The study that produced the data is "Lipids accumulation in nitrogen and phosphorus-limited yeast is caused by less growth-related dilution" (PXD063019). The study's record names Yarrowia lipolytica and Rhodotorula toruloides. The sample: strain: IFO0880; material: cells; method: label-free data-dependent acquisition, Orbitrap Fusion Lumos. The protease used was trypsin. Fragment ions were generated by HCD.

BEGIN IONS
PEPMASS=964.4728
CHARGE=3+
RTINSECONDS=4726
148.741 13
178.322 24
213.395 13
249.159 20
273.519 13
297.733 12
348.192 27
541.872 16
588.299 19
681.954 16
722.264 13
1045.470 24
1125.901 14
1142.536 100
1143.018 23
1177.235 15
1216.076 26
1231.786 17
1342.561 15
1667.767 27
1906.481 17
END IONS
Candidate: YIALFPDGTFVPHTSSIPSDASPSEQK (low)
Neutral mass: 2890.397 Da
Annotation: y22^2 (1142.536), y16 (1667.767), b3 (348.192), y23^2 (1216.076), y10 (1045.470), a2 (249.159), y5 (588.299)